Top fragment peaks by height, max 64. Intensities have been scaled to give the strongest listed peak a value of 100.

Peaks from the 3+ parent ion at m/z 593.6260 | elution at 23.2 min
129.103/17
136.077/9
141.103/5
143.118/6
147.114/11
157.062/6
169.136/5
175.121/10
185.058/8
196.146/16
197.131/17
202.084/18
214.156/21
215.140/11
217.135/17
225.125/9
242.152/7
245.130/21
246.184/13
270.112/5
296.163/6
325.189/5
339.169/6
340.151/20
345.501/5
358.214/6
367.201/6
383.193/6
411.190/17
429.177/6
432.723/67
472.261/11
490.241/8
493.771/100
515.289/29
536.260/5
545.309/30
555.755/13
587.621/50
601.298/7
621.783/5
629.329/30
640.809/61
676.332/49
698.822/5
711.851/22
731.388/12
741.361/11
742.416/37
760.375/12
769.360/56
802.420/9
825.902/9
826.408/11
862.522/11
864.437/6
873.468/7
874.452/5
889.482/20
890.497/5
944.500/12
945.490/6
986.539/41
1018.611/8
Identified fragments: 175.121: y1 +R, 864.437: y7, 432.723: y7++, 490.241: y8++ +D, 555.755: y9++ +M, 640.809: y11++ +GL, 676.332: y12++ +A, 711.851: y13++ +A, 769.360: y14++ +D, 825.902: y15++ +L, 242.152: b2 +QL, 760.375: y6-NH3, 225.125: b2-NH3, 339.169: b3-H2O, 340.151: b3-NH3, 411.190: b4-NH3, 214.156: a2, 587.621: p-H2O+++, 136.077: immonium Y, 826.408: y15++ iso1
Potential peptides:
- QLDAAGLMDSPGYRER, very high, 99%
Mods: none
Explained intensity: 43%
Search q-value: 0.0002
Source protein: AmmeMemoRadiSam system protein B (amrB, A0A4P6HHY8)
Order not shown by the fragments: G6-L7, S10-E15
Probable co-eluting peptide: SNPFINPGDVK (2+, m/z 594.31): 147.114: y1, 202.084: b2, 246.184: y2, 515.289: y5, 629.329: y6, 742.416: y7, 889.482: y8, 986.539: y9

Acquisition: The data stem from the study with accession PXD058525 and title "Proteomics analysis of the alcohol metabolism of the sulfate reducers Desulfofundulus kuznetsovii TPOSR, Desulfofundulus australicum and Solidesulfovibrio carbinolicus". Conditions of this sample: material: cells; genotype: wild type; treatment: electron donor: ethanol; dose: 20 mM; medium: sulfate basal medium with cobalt and vitamin B12; time: mid-exponential phase. The proteins had been digested by trypsin. Acquisition details: instrument Orbitrap Exploris 480, fragmentation HCD.